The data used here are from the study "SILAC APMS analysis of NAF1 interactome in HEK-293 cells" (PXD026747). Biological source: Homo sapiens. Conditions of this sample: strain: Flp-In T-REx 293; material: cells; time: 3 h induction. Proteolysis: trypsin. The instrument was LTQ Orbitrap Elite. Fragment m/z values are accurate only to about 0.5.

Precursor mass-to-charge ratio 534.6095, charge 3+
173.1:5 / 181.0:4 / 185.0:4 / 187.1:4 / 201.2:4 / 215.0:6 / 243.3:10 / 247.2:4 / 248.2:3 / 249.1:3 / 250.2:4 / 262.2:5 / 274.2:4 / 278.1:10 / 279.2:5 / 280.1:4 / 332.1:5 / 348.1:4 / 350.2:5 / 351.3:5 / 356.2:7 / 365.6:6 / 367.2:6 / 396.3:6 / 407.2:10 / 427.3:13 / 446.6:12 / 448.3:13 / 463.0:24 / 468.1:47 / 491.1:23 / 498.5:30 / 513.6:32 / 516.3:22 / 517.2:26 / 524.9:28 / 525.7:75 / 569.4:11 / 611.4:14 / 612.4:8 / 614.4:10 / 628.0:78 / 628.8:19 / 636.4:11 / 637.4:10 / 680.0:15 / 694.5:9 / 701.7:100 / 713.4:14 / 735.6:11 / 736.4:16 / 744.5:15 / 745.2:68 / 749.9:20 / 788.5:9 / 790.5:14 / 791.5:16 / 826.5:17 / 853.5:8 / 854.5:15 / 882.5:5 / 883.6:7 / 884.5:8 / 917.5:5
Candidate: LSM[Oxidation]WDR[Label:13C(6)]PDDLIGR[Label:13C(6)]
Conf.: very strong, 99%
Lower-ranked matches: none
Modifications: oxidation on M3, a heavy SILAC label on R6 and a heavy SILAC label on R13; Precursor error: -0.2 ppm; Matched intensity: 36%; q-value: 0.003; From protein: Transcription elongation regulator 1 (TCERG1, O14776); Position in protein: 553-565; Species: Homo sapiens; Measured neutral mass: 1600.807 Da
Peaks accounted for:
| m/z | ion |
|---|---|
| 181.0 | y1 |
| 351.3 | y3 |
| 694.5 | y6 |
| 791.5 | y7 |
| 396.3 | y7 2+ |
| 628.0 | y10 2+ |
| 701.7 | y11 2+ |
| 468.1 | y11 3+ |
| 745.2 | y12 2+ |
| 201.2 | b2 |
| 348.1 | b3 |
| 516.3 | b4-H2O |
| 173.1 | a2 |